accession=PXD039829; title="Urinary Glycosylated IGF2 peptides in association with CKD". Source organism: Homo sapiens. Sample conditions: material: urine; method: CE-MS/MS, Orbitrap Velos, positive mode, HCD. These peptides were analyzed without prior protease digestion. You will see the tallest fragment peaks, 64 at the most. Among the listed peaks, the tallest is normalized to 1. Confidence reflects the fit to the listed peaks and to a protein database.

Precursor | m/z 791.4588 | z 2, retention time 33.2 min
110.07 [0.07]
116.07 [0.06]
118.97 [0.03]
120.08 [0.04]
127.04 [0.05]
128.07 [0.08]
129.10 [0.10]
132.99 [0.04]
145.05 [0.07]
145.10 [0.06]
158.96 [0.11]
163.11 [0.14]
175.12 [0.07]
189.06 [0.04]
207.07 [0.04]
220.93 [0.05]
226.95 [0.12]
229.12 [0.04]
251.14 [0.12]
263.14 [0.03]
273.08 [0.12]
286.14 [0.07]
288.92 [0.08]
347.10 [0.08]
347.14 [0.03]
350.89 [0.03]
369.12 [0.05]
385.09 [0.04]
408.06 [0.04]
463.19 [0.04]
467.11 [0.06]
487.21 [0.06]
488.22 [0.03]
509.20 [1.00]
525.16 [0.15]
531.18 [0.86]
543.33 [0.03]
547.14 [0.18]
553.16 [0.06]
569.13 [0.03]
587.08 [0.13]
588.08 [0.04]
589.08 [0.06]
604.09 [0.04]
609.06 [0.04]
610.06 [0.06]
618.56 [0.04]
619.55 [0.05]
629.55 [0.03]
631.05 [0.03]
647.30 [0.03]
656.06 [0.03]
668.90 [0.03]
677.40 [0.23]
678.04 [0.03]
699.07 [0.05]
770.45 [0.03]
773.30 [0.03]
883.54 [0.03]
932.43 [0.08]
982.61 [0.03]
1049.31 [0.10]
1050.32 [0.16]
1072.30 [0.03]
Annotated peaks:
175.12 y(1)
229.12 b(2)
543.33 y(5)
677.40 y(12)(2+)
770.45 y(7)
883.54 y(8)
982.61 y(9)
Top hit: IDQSRVLNLGPITR
Assignment confidence: 90%
Competing matches: none found
Monoisotopic mass: 1580.8998 Da
Precursor mass error: +2.0 ppm
Explained intensity: 8%
Bonds covered: 6 of 13
From protein: Uromodulin (UMOD, P07911)
Position in protein: 593-606
Observed mass: 1580.903 Da
Order taken from the database: I1-D2, Q3-R5, N8-L9, G10-T13